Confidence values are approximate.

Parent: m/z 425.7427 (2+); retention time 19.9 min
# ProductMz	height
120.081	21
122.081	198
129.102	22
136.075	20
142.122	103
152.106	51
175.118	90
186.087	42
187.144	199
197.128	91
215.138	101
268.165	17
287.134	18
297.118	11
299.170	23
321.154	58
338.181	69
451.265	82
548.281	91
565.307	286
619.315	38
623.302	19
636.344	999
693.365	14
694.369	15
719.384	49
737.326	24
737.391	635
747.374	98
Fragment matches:
- 636.344: y5+
- 737.391: y6+
- 565.307: y4+
- 187.144: a2+
- 215.138: b2+
- 197.128: b2-H2O+
- 548.281: y4-NH3+
- 175.118: y1+
- 451.265: y3+
- 338.181: y2+
- 321.154: y2-NH3+
- 719.384: y6-H2O+
- 186.087: internal AN
- 619.315: y5-NH3+
- 299.170: internal ANL
- 136.075: imm. Y
- 287.134: internal TAN
- 268.165: b3-H2O+
Putative IDs:
1) LTANLYR (confidence 99%)
PTMs: none | Molecular formula: C38H63N11O11 | Theoretical neutral mass: 849.4709 Da | Precursor mass error: -0.0 ppm | Explained intensity: 83% | Neutral mass: 849.471 Da

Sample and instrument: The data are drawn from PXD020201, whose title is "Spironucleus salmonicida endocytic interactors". The sample material stems from Spironucleus salmonicida. Sample conditions: extract: native anti-HA co-immunoprecipitation eluate. Cleaved with trypsin. These spectra were measured on Orbitrap Fusion Lumos.